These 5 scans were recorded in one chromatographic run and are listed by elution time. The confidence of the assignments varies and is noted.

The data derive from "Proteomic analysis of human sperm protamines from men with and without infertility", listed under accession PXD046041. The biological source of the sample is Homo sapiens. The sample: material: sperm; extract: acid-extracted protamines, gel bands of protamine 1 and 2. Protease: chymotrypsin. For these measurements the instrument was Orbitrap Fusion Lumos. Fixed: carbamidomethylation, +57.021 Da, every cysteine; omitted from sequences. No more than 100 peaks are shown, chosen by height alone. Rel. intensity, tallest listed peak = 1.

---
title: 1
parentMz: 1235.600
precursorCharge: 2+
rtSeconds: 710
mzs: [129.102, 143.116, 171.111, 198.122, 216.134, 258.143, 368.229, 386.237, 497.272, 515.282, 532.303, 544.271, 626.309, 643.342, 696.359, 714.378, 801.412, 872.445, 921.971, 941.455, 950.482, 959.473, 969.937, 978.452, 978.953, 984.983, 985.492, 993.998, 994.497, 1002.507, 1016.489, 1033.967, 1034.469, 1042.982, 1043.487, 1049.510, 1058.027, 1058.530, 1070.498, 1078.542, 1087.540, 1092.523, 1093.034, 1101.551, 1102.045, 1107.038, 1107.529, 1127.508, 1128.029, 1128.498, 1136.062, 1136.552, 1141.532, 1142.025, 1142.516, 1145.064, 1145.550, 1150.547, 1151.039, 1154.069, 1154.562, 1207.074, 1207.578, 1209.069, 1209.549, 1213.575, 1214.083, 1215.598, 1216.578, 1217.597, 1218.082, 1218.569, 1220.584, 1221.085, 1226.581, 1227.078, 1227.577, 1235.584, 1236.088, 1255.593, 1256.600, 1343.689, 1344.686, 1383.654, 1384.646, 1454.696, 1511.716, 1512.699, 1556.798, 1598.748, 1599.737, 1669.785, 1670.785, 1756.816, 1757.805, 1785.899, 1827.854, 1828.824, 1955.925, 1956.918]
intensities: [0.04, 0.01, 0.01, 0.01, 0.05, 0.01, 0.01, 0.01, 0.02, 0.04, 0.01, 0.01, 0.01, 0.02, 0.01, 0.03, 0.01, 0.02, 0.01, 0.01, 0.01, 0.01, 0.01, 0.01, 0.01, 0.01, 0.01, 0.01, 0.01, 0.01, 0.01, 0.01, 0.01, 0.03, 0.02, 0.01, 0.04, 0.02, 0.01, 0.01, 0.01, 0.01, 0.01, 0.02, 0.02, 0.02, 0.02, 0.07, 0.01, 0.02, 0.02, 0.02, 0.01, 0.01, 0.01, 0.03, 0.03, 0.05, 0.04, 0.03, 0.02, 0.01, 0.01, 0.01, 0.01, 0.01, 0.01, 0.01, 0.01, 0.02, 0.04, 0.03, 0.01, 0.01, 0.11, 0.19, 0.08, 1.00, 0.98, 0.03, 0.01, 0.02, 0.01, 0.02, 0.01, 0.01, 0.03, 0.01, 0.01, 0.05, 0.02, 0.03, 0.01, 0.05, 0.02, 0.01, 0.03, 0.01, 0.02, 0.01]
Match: GLSKEQASASGAQKGRTQGGSQSSY, probability 99%
Fragment annotation:
143.116,a(2)
171.111,b(2)
198.122,internal-SK-H2O
216.134,internal-SK
258.143,b(3)
368.229,b(4)-H2O
386.237,b(4)
497.272,b(5)-H2O
515.282,b(5)
544.271,b(12)^2
626.309,b(6)-NH3
643.342,b(6)
696.359,b(7)-H2O
714.378,b(7)
801.412,b(8)
872.445,b(9)
921.971,b(19)^2
941.455,b(10)-H2O
950.482,b(20)^2
959.473,b(10)
969.937,y(20)-NH3^2
978.452,y(20)^2
978.953,y(20)^2 isotope
984.983,b(21)-H2O^2
985.492,b(21)-H2O^2 isotope
993.998,b(21)^2
994.497,b(21)^2 isotope
1016.489,b(11)
1033.967,y(21)-H2O^2
1034.469,y(21)-H2O^2 isotope
1042.982,y(21)^2
1043.487,y(21)^2 isotope
1049.510,b(22)-NH3^2
1058.027,b(22)^2
1058.530,b(22)^2 isotope
1070.498,y(10)
1087.540,b(12)
1092.523,b(23)-H2O^2
1093.034,b(23)-H2O^2 isotope
1101.551,b(23)^2
1102.045,b(23)^2 isotope
1107.038,y(22)^2
1127.508,y(11)
1136.062,b(24)-H2O^2
1141.532,y(23)-H2O^2
1142.025,y(23)-H2O^2 isotope
1145.064,b(24)^2
1150.547,y(23)^2
1151.039,y(23)^2 isotope
1207.074,y(24)^2
1207.578,y(24)^2 isotope
1215.598,b(13)
1226.581,p-H2O^2
1227.078,p-NH3^2
1227.577,p-NH3^2 isotope
1255.593,y(12)
1256.600,y(12) isotope
1343.689,b(14)
1344.686,b(14) isotope
1383.654,y(13)
1384.646,y(13) isotope
1454.696,y(14)
1511.716,y(15)
1556.798,b(16)
1598.748,y(16)
1669.785,y(17)
1670.785,y(17) isotope
1756.816,y(18)
1757.805,y(18) isotope
1785.899,b(18)
1827.854,y(19)
1955.925,y(20)
1956.918,y(20) isotope

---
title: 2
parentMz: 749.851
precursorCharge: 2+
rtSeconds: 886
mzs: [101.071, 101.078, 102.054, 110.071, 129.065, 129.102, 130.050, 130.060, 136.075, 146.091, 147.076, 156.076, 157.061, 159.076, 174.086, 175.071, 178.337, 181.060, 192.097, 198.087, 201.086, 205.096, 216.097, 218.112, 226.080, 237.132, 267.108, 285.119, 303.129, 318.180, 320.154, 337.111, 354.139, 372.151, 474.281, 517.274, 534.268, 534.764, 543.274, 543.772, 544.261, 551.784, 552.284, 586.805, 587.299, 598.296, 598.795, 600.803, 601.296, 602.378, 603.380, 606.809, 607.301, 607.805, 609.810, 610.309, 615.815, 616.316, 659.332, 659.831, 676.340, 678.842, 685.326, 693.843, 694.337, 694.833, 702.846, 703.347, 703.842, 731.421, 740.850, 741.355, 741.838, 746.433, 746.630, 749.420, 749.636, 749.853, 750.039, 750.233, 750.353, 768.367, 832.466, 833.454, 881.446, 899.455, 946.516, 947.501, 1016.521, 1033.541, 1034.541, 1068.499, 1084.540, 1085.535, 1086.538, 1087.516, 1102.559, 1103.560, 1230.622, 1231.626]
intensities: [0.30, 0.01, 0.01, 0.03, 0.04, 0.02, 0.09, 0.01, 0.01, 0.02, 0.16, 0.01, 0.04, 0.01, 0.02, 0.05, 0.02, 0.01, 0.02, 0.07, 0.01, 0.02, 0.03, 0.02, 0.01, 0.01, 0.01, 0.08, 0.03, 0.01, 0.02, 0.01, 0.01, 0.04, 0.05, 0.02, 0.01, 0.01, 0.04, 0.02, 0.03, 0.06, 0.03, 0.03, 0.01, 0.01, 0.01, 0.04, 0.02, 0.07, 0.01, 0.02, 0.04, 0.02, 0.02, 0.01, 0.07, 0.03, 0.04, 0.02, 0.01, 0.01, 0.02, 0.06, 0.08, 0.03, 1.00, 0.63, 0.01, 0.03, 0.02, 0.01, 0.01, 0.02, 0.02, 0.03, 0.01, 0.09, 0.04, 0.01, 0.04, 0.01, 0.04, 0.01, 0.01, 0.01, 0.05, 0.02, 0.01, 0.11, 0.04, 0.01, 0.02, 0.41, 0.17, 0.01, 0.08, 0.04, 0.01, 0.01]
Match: SSQCSNTEKRLW with an M+3 precursor, probability 90%
Fragment annotation:
101.071,imm. Q
102.054,imm. E
147.076,a(2)
157.061,b(2)-H2O
175.071,b(2)
205.096,y(1)
285.119,b(3)-H2O
303.129,b(3)
318.180,y(2)
474.281,y(3)
517.274,y(8)^2
602.378,y(4)
603.380,y(4) isotope
731.421,y(5)
832.466,y(6)
946.516,y(7)
1016.521,y(8)-NH3
1033.541,y(8)
1034.541,y(8) isotope

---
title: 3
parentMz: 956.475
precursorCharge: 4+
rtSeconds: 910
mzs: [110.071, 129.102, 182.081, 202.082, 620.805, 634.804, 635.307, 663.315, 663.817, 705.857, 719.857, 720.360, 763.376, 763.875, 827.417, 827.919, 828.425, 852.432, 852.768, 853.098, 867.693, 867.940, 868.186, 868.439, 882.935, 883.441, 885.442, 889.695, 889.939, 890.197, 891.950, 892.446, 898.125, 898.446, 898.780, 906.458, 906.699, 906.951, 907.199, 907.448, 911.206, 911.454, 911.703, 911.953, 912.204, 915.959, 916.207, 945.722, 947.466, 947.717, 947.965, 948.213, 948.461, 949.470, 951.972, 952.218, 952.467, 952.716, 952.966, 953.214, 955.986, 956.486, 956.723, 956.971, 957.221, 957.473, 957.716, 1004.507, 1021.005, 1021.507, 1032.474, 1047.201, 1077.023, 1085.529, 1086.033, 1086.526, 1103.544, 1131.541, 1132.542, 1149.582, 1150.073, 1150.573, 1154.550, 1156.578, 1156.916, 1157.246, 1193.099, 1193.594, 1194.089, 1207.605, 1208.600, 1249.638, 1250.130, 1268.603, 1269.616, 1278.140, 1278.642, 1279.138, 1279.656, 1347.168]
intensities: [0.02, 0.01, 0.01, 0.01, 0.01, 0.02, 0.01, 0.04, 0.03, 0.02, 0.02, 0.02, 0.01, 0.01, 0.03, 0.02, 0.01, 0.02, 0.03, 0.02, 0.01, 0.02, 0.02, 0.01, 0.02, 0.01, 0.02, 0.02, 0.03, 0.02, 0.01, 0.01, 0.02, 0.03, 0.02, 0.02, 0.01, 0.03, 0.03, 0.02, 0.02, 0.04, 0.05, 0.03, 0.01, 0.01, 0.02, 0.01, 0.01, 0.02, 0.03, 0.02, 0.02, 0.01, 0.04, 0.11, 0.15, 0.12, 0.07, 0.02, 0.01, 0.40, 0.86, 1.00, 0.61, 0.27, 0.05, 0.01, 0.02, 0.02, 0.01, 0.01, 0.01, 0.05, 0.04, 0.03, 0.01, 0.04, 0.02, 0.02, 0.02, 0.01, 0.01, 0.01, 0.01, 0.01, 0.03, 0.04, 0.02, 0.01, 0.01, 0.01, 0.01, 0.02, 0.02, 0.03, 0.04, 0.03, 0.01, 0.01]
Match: SNTEERLW(ox)VHGLSKEQTSVSGAQKGRKQGGSQSSY, probability 90%
Fragment annotation:
110.071,imm. H
182.081,y(1)
202.082,b(2)
634.804,b(10)^2
635.307,b(10)^2 isotope
663.315,b(11)^2
663.817,b(11)^2 isotope
705.857,y(13)^2
719.857,b(12)^2
720.360,b(12)^2 isotope
763.376,b(13)^2
763.875,b(13)^2 isotope
827.417,b(14)^2
827.919,b(14)^2 isotope
828.425,b(14)^2 2nd isotope
852.432,y(25)^3
852.768,y(25)^3 isotope
853.098,y(25)^3 2nd isotope
882.935,b(15)-H2O^2
883.441,b(15)-H2O^2 isotope
891.950,b(15)^2
892.446,b(15)^2 isotope
898.125,y(26)^3
906.458,y(18)^2
947.466,b(16)-NH3^2
947.965,y(19)-H2O^2
948.461,y(19)-H2O^2 isotope
951.972,p-H2O^4
952.218,p-NH3^4
952.467,p-NH3^4 isotope
952.716,p-NH3^4 2nd isotope
952.966,p-NH3^4 3rd isotope
1021.005,y(20)^2
1021.507,y(20)^2 isotope
1032.474,b(8)
1077.023,y(21)-NH3^2
1085.529,y(21)^2
1086.033,y(21)^2 isotope
1086.526,y(21)^2 2nd isotope
1103.544,a(9)
1131.541,b(9)
1132.542,b(9) isotope
1149.582,y(22)^2
1154.550,y(11)
1156.578,b(32)^3
1156.916,b(32)^3 isotope
1157.246,b(32)^3 2nd isotope
1193.099,y(23)^2
1193.594,y(23)^2 isotope
1194.089,y(23)^2 2nd isotope
1249.638,y(24)^2
1250.130,y(24)^2 isotope
1268.603,b(10)
1269.616,b(10) isotope
1278.140,y(25)^2
1278.642,y(25)^2 isotope
1279.138,y(25)^2 2nd isotope

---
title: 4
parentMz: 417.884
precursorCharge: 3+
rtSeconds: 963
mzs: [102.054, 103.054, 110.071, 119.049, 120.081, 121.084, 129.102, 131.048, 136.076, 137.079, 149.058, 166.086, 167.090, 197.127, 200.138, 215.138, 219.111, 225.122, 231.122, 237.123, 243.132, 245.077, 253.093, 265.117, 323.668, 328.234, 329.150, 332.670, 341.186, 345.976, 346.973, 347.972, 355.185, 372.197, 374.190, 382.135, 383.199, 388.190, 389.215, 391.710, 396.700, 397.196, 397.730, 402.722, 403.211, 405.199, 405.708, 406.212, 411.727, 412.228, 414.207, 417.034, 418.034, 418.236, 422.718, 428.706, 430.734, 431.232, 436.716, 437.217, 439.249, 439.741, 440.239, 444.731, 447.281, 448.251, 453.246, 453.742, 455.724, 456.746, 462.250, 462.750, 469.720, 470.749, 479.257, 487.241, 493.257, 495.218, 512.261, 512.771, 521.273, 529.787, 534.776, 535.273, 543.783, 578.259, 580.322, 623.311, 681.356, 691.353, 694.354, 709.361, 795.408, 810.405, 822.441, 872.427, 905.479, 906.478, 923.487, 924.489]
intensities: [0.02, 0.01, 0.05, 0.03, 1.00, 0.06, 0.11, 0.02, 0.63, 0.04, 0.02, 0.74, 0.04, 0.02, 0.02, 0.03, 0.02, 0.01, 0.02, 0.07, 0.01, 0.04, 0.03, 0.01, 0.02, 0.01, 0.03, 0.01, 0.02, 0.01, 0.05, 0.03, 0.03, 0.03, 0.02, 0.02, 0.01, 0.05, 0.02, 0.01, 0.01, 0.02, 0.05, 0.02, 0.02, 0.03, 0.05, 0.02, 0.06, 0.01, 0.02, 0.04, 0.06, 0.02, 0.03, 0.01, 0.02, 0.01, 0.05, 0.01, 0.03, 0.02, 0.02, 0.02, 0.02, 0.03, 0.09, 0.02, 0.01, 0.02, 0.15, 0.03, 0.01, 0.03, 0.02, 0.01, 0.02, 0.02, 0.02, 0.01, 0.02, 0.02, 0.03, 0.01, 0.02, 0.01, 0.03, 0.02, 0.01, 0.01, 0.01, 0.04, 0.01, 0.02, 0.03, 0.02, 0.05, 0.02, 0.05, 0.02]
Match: KAKHDELTYF, probability 99%
Fragment annotation:
102.054,imm. E
110.071,imm. H
120.081,imm. F
121.084,imm. F isotope
136.076,imm. Y
137.079,imm. Y isotope
166.086,y(1)
167.090,y(1) isotope
197.127,internal-LT-H2O
200.138,b(2)
215.138,internal-LT
225.122,internal-EL-H2O
237.123,internal-TY-CO
243.132,internal-EL
245.077,internal-DE
253.093,internal-HD
265.117,internal-TY
328.234,b(3)
329.150,y(2)
355.185,b(6)^2
382.135,internal-HDE
402.722,b(7)-H2O^2
403.211,b(7)-NH3^2
411.727,b(7)^2
412.228,b(7)^2 isotope
447.281,b(4)-H2O
453.246,b(8)-H2O^2
462.250,b(8)^2
462.750,b(8)^2 isotope
495.218,internal-HDEL
534.776,b(9)-H2O^2
535.273,b(9)-H2O^2 isotope
543.783,b(9)^2
580.322,b(5)
691.353,b(6)-H2O
709.361,b(6)
822.441,b(7)
905.479,b(8)-H2O
906.478,b(8)-H2O isotope
923.487,b(8)
924.489,b(8) isotope

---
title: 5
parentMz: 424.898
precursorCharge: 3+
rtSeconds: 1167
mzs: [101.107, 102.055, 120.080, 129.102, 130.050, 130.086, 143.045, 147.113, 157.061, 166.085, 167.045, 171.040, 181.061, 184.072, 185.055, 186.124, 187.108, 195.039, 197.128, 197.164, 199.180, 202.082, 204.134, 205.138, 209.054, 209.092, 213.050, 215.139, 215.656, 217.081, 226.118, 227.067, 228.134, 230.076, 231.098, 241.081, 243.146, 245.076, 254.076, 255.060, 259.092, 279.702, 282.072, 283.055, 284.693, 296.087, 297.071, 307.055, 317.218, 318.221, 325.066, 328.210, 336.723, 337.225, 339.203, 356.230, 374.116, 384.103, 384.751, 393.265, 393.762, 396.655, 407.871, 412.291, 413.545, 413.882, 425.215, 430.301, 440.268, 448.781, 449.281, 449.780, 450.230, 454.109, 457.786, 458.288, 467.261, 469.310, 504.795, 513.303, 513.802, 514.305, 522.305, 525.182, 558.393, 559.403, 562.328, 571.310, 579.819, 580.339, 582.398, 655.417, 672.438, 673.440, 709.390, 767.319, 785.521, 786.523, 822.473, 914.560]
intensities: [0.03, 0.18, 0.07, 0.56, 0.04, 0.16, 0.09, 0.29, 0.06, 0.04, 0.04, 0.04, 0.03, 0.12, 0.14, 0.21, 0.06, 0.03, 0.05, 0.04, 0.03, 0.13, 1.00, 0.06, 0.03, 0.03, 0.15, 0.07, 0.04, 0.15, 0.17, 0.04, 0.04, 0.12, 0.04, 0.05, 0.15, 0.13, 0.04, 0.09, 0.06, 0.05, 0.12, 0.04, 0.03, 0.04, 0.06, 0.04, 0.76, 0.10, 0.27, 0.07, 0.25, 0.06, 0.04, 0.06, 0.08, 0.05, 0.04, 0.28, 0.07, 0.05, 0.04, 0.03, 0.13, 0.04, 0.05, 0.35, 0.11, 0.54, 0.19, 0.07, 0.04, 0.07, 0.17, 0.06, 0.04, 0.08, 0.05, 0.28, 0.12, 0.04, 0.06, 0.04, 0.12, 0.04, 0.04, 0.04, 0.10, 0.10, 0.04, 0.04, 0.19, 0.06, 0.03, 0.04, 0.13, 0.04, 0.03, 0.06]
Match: no reliable match